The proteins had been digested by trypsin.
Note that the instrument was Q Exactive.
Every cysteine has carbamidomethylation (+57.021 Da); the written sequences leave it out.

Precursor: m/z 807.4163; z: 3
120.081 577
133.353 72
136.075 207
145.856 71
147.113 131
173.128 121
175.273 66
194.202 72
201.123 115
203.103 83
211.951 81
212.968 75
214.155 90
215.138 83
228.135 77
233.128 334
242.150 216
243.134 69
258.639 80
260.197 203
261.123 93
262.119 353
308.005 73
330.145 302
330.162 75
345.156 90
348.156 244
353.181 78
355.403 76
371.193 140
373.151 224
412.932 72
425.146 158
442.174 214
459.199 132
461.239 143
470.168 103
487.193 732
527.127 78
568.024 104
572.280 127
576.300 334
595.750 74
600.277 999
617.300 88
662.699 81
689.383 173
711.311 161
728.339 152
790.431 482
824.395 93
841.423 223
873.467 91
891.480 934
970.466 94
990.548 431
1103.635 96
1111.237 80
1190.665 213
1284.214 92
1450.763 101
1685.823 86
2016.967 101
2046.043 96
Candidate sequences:
* [Gln->pyro-Glu]-QNFNLQLEPYSLVTTLNSDLK	very strong, 99%
Modified residues: cyclisation to pyroglutamate on the N-terminus | Monoisotopic mass: 2419.2271 Da | Mass error: -0.0 ppm | Bond coverage: 15 of 20 | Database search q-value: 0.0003 | Order not shown by the fragments: Q1-F3, P9-Y10, N17-D19
Fragment assignments:
* 120.081 = Imm-F
* 136.075 = Imm-Y
* 147.113 = y1
* 173.128 = SL-CO internal
* 201.123 = SL internal
* 203.103 = TT internal
* 214.155 = LQ-CO internal
* 215.138 = TL internal
* 228.135 = NL internal
* 233.128 = PY-CO internal
* 242.150 = LQ internal
* 243.134 = LE internal
* 260.197 = y2
* 261.123 = PY internal
* 262.119 = NF internal
* 330.145 = PYS-H2O internal
* 345.156 = a3
* 348.156 = PYS internal
* 353.181 = QLE-H2O internal
* 371.193 = QLE internal
* 373.151 = b3
* 459.199 = a4
* 461.239 = PYSL internal
* 470.168 = b4-NH3
* 487.193 = b4
* 572.280 = a5
* 576.300 = y5
* 600.277 = b5
* 689.383 = y6
* 711.311 = b6-NH3
* 728.339 = b6
* 790.431 = y7
* 824.395 = b7-NH3
* 841.423 = b7
* 873.467 = y8-H2O
* 891.480 = y8
* 970.466 = b8
* 990.548 = y9
* 1103.635 = y10
* 1190.665 = y11